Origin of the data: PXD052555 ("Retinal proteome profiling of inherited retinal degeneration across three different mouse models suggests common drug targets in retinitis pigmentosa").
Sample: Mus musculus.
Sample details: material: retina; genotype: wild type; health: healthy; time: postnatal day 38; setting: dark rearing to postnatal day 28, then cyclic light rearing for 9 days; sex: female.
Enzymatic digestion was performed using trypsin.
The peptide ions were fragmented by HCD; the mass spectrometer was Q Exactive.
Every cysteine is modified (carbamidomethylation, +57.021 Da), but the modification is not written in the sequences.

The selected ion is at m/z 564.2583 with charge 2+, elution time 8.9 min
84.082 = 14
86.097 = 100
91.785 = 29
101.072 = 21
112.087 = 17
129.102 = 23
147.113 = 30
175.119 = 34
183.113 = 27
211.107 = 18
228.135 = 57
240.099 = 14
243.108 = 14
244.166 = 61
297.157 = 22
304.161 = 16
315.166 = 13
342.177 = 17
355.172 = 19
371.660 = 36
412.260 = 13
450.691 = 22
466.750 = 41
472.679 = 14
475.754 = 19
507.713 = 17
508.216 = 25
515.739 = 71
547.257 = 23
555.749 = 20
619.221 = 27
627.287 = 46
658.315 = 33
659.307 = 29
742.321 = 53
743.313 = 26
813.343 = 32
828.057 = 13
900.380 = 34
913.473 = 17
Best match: LNSAN(deam)GHEER
Reliability: very high
Modified residues: deamidation on N5
Elemental formula: C44H70N16O19
Calculated mass: 1126.5003 Da
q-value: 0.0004
Protein: RNA-binding protein 39 (Rbm39, Q8VH51)
Protein positions: 22-31
Observed mass: 1126.502 Da
Ions assigned:
84.082 = 14 (?)
86.097 = 100 (imm(L/I))
91.785 = 29 (?)
101.072 = 21 (?)
112.087 = 17 (imm(R-NH3))
129.102 = 23 (?)
147.113 = 30 (?)
175.119 = 34 (y1)
183.113 = 27 (?)
211.107 = 18 (b2-NH3)
228.135 = 57 (b2)
240.099 = 14 (?)
243.108 = 14 (?)
244.166 = 61 (?)
297.157 = 22 (b3-H2O)
304.161 = 16 (y2)
315.166 = 13 (b3)
342.177 = 17 (?)
355.172 = 19 (?)
371.660 = 36 (y6^2)
412.260 = 13 (?)
450.691 = 22 (y8^2)
466.750 = 41 (?)
472.679 = 14 (?)
475.754 = 19 (?)
507.713 = 17 (y9^2)
508.216 = 25 (?)
515.739 = 71 (?)
547.257 = 23 (?)
555.749 = 20 (precursor-NH3^2)
619.221 = 27 (?)
627.287 = 46 (y5)
658.315 = 33 (?)
659.307 = 29 (?)
742.321 = 53 (y6)
743.313 = 26 (?)
813.343 = 32 (y7)
828.057 = 13 (?)
900.380 = 34 (y8)
913.473 = 17 (?)